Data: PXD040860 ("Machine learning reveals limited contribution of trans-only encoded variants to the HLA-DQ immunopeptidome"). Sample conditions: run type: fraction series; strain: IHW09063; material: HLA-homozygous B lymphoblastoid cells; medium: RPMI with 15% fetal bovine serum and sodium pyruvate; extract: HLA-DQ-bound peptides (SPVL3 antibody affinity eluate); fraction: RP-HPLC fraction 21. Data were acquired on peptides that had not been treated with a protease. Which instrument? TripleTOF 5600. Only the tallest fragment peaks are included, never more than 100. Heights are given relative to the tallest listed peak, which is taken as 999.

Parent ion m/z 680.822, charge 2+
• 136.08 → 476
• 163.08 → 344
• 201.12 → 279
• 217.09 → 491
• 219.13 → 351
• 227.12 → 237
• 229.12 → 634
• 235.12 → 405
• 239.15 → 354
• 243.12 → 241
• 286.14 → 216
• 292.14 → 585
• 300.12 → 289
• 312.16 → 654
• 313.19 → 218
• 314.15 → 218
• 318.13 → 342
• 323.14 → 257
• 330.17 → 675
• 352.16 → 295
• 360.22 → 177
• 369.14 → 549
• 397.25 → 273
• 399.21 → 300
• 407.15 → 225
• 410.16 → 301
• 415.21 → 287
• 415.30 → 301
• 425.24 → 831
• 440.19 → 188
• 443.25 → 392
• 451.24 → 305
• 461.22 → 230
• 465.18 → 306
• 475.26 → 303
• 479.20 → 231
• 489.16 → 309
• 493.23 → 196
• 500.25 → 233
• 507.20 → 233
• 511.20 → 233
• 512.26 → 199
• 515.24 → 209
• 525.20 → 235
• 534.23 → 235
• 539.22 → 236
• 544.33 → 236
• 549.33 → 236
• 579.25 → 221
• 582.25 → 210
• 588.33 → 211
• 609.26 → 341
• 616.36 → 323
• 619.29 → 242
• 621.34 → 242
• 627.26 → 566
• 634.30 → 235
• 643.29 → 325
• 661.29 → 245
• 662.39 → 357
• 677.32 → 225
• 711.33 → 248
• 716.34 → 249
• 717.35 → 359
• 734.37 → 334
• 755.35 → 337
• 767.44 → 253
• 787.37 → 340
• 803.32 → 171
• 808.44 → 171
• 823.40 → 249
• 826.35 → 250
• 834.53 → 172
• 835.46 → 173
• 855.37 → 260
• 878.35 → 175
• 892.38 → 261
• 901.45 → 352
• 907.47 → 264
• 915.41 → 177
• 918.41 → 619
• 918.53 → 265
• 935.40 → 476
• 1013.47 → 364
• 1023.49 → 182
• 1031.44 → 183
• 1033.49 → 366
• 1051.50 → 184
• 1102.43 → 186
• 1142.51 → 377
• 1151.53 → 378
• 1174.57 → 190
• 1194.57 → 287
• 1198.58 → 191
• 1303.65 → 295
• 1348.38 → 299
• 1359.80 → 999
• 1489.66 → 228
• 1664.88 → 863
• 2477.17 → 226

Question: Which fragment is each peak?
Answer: 163.08 -> y2 +SG, 627.26 -> y6, 755.35 -> y7 +Q, 918.41 -> y8 +Y, 1031.44 -> y9 +I, 229.12 -> b2 +ID, 330.17 -> b3 +T, 443.25 -> b4 +I, 734.37 -> b6 +YQ, 835.46 -> b7 +T, 1051.50 -> b9 +TD, 1198.58 -> b10 +F, 292.14 -> y3-H2O, 407.15 -> y4-H2O, 609.26 -> y6-H2O, 1013.47 -> y9-H2O, 312.16 -> b3-H2O, 425.24 -> b4-H2O, 588.33 -> b5-H2O, 716.34 -> b6-H2O, 717.35 -> b6-NH3, 1033.49 -> b9-H2O, 201.12 -> a2, 493.23 -> internal-DTIY, 136.08 -> imm. Y

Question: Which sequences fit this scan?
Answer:
  IDTIYQTTDFSG (prob. 99%)

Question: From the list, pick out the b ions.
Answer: b2, b3, b4, b6, b7, b9 and b10.

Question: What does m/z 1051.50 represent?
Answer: The ion observed at m/z 1051.50 is b9. It represents the first 9 residues (IDTIYQTTD), charge 1+.

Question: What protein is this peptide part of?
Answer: Disintegrin and metalloproteinase domain-containing protein 10 (ADAM10, O14672), residues 253 to 264.